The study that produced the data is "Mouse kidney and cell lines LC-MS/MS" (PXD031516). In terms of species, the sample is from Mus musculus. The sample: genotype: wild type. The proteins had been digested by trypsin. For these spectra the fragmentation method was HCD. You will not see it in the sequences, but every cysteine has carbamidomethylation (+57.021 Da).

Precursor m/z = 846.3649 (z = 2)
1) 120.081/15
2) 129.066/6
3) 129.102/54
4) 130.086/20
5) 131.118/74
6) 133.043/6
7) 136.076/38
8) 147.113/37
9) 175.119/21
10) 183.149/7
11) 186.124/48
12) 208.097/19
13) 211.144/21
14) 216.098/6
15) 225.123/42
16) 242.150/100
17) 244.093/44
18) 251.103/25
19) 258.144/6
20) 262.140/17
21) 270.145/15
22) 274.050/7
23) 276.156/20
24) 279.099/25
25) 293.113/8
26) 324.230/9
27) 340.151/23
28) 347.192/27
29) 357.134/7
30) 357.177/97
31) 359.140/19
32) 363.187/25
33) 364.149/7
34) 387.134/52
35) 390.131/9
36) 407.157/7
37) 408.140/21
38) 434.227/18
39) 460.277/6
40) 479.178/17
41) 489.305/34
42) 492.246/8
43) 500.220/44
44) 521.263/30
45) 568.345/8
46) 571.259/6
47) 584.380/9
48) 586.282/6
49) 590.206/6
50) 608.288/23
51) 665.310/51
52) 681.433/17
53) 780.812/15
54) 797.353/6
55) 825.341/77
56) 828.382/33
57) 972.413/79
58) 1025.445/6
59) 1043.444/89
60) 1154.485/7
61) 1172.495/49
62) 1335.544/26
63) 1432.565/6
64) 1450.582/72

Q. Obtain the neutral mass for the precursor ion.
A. The expression (m/z − 1.00728) × 2 evaluates to 1690.715 Da.

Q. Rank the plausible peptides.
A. LQDYEAFCGSSATDK
Probability: 99%

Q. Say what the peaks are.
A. 120.08 -> imm F; 129.10 -> y1-H2O; 130.09 -> y1-NH3; 133.04 -> imm C(cam); 136.08 -> imm Y; 147.11 -> y1; 216.10 -> int QD-CO; 225.12 -> b2-NH3; 242.15 -> b2; 244.09 -> int QD; 251.10 -> int DY-CO; 262.14 -> y2; 279.10 -> int DY; 293.11 -> int YE; 340.15 -> b3-NH3; 357.18 -> b3; 363.19 -> y3; 364.15 -> int YEA; 390.13 -> int DYE-H2O; 407.16 -> int QDY; 408.14 -> int DYE; 434.23 -> y4; 479.18 -> int DYEA; 521.26 -> y5; 608.29 -> y6; 665.31 -> y7; 780.81 -> y14-H2O^2; 825.34 -> y8; 972.41 -> y9; 1025.45 -> y10-H2O; 1043.44 -> y10; 1154.49 -> y11-H2O; 1172.50 -> y11; 1335.54 -> y12; 1432.57 -> y13-H2O; 1450.58 -> y13

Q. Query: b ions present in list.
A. b2 and b3.

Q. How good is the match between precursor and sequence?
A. The theoretical m/z is 846.3645, which gives an error of +0.5 ppm.